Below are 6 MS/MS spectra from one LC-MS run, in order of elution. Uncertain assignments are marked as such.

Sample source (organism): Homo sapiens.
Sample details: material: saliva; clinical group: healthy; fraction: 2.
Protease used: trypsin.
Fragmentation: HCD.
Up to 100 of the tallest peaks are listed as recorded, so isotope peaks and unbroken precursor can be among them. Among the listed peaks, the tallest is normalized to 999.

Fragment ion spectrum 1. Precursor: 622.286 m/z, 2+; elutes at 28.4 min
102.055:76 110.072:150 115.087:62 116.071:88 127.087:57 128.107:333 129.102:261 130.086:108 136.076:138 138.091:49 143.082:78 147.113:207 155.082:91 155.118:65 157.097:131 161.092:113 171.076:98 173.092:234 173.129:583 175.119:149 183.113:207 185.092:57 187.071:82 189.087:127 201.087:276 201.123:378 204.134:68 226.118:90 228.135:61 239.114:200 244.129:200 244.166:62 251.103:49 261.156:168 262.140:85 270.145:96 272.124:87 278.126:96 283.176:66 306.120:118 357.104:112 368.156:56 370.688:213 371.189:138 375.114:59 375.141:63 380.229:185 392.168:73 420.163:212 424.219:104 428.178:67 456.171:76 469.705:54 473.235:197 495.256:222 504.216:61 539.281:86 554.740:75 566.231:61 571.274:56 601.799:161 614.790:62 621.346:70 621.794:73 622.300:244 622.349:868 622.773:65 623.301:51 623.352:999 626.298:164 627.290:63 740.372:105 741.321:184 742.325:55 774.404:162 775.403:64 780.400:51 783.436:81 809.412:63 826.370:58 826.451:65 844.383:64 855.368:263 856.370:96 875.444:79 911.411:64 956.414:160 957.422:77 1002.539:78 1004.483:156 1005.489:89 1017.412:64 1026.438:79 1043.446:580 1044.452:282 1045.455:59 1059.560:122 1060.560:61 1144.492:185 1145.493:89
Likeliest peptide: VTSTNN[+0.9840]MAYNK (95%)
Theoretical neutral mass: 1242.5551 Da; Share of listed intensity explained: 35%; Bonds covered: 10 of 10; Organism: Homo sapiens
Fragment assignments:
y1	147.11
y2	261.16
y3	424.22
y4	495.26
y5	626.30
y6	741.32
y7	855.37
y8	956.41
y9	1043.45
y10	1144.49
b2	201.12
y1-H2O	129.10
y1-NH3	130.09
y2-NH3	244.13
y8-H2O²⁺	469.71
b2-H2O	183.11
b3-H2O	270.15
a2	173.13
Imm-Y	136.08
y6 13C	742.33
y7 13C	856.37
y8 13C	957.42
y9 13C	1044.45
y9 13C2	1045.46
y10 13C	1145.49

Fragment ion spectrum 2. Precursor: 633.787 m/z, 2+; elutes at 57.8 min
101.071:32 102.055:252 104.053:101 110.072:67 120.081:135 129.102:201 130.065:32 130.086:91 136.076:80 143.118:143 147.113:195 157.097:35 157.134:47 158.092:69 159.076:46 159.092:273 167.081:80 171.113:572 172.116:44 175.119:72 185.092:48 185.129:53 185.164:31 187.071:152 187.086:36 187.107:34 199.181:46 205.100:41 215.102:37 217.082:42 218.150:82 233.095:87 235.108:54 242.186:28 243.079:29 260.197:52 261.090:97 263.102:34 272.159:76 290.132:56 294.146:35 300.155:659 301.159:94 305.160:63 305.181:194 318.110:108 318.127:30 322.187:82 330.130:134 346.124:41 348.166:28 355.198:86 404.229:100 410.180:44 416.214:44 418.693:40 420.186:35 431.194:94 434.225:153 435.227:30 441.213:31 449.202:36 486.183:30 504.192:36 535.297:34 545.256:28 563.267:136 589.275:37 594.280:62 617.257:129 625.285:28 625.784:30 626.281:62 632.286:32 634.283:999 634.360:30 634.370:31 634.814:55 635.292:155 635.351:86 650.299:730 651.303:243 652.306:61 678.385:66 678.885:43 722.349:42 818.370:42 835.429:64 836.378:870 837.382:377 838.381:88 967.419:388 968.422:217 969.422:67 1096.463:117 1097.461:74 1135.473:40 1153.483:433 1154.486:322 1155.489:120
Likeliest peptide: LGEMWSEQ[+0.9840]SAK (99%)
Theoretical neutral mass: 1265.5598 Da; Share of listed intensity explained: 69%; Bonds covered: 10 of 10; Organism: Homo sapiens
Fragment assignments:
y1	147.11
y2	218.15
y3	305.18
y4	434.23
y5	563.27
y6	650.30
y7	836.38
y7²⁺	418.69
y8	967.42
y9	1096.46
y10	1153.48
b2	171.11
b3	300.16
b4	431.19
y1-H2O	129.10
y1-NH3	130.09
y4-H2O	416.21
y5-H2O	545.26
y7-H2O	818.37
y7-NH3²⁺	410.18
y10-H2O	1135.47
a2	143.12
a3	272.16
internal-SA	159.08
internal-GE	187.07
internal-SE	217.08
internal-EM-CO	233.10
internal-EM-H2O	243.08
internal-EM	261.09
internal-MW-CO	290.13
internal-GEM	318.11
internal-MW	318.13
internal-SEQ[+0.9840]	346.12
internal-GEMW	504.19
Imm-E	102.06
Imm-M	104.05
Imm-W	159.09
b2 13C	172.12
b3 13C	301.16
y4 13C	435.23
y6 13C	651.30
y6 13C2	652.31
y7 13C	837.38
y7 13C2	838.38
y8 13C	968.42
y8 13C2	969.42
y9 13C	1097.46
y10 13C	1154.49
y10 13C2	1155.49

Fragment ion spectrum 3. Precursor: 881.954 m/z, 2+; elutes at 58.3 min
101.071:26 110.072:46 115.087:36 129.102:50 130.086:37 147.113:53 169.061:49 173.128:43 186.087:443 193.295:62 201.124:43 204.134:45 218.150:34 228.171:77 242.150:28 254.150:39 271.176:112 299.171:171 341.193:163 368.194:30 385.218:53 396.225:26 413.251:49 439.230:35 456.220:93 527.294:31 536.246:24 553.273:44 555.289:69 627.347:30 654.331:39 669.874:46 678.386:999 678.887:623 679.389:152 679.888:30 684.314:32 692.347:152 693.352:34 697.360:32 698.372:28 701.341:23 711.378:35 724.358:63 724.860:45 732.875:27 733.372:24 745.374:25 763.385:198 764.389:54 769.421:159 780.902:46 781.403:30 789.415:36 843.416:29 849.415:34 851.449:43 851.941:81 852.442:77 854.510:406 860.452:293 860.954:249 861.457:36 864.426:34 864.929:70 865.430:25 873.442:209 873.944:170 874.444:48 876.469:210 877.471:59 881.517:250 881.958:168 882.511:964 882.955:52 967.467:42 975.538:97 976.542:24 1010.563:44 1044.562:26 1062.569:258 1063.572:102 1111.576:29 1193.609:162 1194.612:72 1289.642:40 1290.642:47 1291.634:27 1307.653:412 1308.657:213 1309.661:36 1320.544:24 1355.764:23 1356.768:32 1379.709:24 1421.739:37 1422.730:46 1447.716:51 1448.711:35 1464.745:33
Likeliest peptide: ANIR[+0.9840]NMSVIAHVDHGK (99%)
Theoretical neutral mass: 1761.8944 Da; Share of listed intensity explained: 46%; Bonds covered: 14 of 15; Organism: Homo sapiens
Fragment assignments:
y1	147.11
y2	204.13
y3	341.19
y4	456.22
y5	555.29
y6	692.35
y7	763.39
y8	876.47
y9	975.54
y10	1062.57
y11	1193.61
y12	1307.65
y12²⁺	654.33
y13	1464.75
y13²⁺	732.88
y14²⁺	789.42
b2	186.09
b3	299.17
b6	701.34
y1-H2O	129.10
y1-NH3	130.09
y7-H2O	745.37
y10-H2O	1044.56
y12-H2O	1289.64
y13-NH3	1447.72
y13-NH3²⁺	724.36
y14-NH3²⁺	780.90
b2-NH3	169.06
b4-NH3	439.23
b5-NH3	553.27
b6-NH3	684.31
a3	271.18
parent-NH3²⁺	873.44
parent²⁺	881.96
internal-NIR[+0.9840]	385.22
Imm-H	110.07
y6 13C	693.35
y13-NH3²⁺ 13C	724.86
y13²⁺ 13C	733.37
y7 13C	764.39
y14-NH3²⁺ 13C	781.40
parent-NH3²⁺ 13C	873.94
parent-NH3²⁺ 13C2	874.44
y8 13C	877.47
y9 13C	976.54
y10 13C	1063.57
y11 13C	1194.61
y12-H2O 13C	1290.64
y12-H2O 13C2	1291.63
y12 13C	1308.66
y12 13C2	1309.66
y13-NH3 13C	1448.71

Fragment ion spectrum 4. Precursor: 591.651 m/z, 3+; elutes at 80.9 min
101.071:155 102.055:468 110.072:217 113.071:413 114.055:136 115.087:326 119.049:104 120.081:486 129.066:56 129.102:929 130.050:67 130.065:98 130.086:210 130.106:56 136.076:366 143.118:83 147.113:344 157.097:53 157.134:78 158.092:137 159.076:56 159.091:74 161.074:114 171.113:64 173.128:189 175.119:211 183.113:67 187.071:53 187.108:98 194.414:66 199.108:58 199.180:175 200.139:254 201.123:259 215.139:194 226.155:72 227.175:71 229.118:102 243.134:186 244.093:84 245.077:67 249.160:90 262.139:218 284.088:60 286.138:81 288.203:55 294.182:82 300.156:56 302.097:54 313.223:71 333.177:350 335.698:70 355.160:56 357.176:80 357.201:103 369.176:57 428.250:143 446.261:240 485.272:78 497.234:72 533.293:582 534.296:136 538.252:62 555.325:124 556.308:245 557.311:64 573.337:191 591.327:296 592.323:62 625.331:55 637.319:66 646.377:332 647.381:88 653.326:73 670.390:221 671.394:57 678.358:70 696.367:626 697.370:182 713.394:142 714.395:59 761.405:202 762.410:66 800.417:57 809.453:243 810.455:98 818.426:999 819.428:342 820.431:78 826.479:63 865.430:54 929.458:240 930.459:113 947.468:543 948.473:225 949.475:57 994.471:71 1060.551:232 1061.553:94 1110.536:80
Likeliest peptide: AKLDGVQ[+0.9840]LEGDLSLADK (80%) / AKLDGVQLEGDLSLADK as its M+1 isotope (10%)
Deamidation and a 13C precursor both add about 1 Da.
Organism: Homo sapiens
Fragment assignments for the first candidate:
y1	147.11
y2	262.14
y3	333.18
y4	446.26
y5	533.29
y6	646.38
y7	761.41
y8	818.43
y9	947.47
y10	1060.55
b2	200.14
b3	313.22
b4	428.25
b5	485.27
y1-H2O	129.10
y1-NH3	130.09
y8-H2O	800.42
y9-H2O	929.46
b2-NH3	183.11
b11-NH3	1110.54
internal-GV	157.10
internal-EG-CO	159.08
internal-LS-CO	173.13
internal-EG	187.07
internal-LS	201.12
internal-Q[+0.9840]L-CO	215.14
internal-LD	229.12
internal-Q[+0.9840]L	243.13
internal-EGD-H2O	284.09
internal-LDG	286.14
internal-LEG	300.16
internal-EGD	302.10
Imm-E	102.06
y5 13C	534.30
y6 13C	647.38
y7 13C	762.41
y8 13C	819.43
y8 13C2	820.43
y9-H2O 13C	930.46
y9 13C	948.47
y9 13C2	949.48
y10 13C	1061.55

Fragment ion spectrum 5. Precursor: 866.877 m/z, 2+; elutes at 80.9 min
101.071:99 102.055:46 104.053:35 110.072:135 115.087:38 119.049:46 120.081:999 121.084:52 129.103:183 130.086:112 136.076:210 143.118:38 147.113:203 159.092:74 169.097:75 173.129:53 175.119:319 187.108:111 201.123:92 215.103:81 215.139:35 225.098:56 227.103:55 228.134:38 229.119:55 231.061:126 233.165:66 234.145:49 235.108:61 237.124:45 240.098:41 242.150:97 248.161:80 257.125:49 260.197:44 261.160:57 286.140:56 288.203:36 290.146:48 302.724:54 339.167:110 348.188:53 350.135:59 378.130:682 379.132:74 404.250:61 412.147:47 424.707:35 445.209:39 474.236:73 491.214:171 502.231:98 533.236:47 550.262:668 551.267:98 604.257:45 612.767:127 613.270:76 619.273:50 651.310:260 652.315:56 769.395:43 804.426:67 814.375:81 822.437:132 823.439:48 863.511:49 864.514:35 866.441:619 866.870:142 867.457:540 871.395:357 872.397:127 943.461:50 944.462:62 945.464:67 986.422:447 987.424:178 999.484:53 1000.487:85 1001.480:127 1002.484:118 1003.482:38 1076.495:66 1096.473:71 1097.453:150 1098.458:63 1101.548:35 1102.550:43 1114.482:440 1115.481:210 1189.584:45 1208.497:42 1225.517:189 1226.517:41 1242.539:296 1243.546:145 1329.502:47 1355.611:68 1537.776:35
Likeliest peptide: DDFLQQN[+0.9840]GYTPYDR (99%)
Theoretical neutral mass: 1731.7376 Da; Share of listed intensity explained: 58%; Bonds covered: 11 of 13; Organism: Homo sapiens
Fragment assignments:
y1	175.12
y2	290.15
y4	550.26
y5	651.31
y6	814.38
y7	871.40
y8	986.42
y9	1114.48
y10	1242.54
b2	231.06
b3	378.13
b4	491.21
b5	619.27
y4-NH3	533.24
y9-H2O	1096.47
y9-NH3	1097.45
y10-NH3	1225.52
y10-H2O²⁺	612.77
a3	350.14
internal-FL-CO	233.17
internal-LQ	242.15
internal-QQ	257.13
internal-FL	261.16
Imm-Q	101.07
Imm-F	120.08
Imm-Y	136.08
Imm-F 13C	121.08
b3 13C	379.13
y4 13C	551.27
y10-H2O²⁺ 13C	613.27
y5 13C	652.32
y7 13C	872.40
y8 13C	987.42
y9-NH3 13C	1098.46
y9 13C	1115.48
y10-NH3 13C	1226.52
y10 13C	1243.55

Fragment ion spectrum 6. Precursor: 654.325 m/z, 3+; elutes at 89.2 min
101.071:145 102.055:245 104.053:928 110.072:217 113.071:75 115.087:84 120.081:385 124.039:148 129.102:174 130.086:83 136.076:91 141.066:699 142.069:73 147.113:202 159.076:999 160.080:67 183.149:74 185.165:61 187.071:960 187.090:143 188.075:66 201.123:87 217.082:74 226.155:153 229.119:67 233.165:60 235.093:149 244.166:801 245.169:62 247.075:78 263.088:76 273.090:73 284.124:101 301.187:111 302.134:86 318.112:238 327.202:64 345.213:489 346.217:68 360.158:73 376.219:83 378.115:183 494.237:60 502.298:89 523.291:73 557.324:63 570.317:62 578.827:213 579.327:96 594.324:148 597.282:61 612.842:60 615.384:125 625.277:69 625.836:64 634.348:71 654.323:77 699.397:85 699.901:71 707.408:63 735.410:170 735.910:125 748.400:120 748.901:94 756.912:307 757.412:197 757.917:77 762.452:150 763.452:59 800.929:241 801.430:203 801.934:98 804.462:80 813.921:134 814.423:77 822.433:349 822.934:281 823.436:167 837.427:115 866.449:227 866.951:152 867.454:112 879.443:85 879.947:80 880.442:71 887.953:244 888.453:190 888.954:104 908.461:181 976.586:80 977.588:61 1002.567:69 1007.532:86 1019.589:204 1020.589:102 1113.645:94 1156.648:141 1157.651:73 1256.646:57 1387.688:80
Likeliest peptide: GEMMDLQHGSLFLR[+0.9840]TPK (99%)
Theoretical neutral mass: 1959.9547 Da; Share of listed intensity explained: 70%; Bonds covered: 12 of 16; Organism: Homo sapiens
Fragment assignments:
y1	147.11
y2	244.17
y3	345.21
y4	502.30
y5	615.38
y6	762.45
y9	1019.59
y10	1156.65
y10²⁺	578.83
y12²⁺	699.40
y13²⁺	756.91
y14²⁺	822.43
y15²⁺	887.95
b2	187.07
b3	318.11
y1-H2O	129.10
y1-NH3	130.09
y2-H2O	226.16
y3-H2O	327.20
y9-NH3	1002.57
y10-NH3²⁺	570.32
y11-NH3²⁺	634.35
y13-NH3²⁺	748.40
y14-NH3²⁺	813.92
y15-NH3²⁺	879.44
a2	159.08
parent³⁺	654.32
internal-SL	201.12
internal-DL	229.12
internal-MM-CO	235.09
internal-MD	247.08
internal-MM	263.09
internal-MDL	360.16
internal-MMD	378.12
internal-DLQH	494.24
Imm-Q	101.07
Imm-E	102.06
Imm-M	104.05
Imm-H	110.07
Imm-F	120.08
a2 13C	160.08
b2 13C	188.08
y2 13C	245.17
y3 13C	346.22
y10²⁺ 13C	579.33
y12²⁺ 13C	699.90
y13-NH3²⁺ 13C	748.90
y13²⁺ 13C	757.41
y13²⁺ 13C2	757.92
y6 13C	763.45
y14-NH3²⁺ 13C	814.42
y14²⁺ 13C	822.93
y14²⁺ 13C2	823.44
y15-NH3²⁺ 13C	879.95
y15-NH3²⁺ 13C2	880.44
y15²⁺ 13C	888.45
y15²⁺ 13C2	888.95
y9 13C	1020.59
y10 13C	1157.65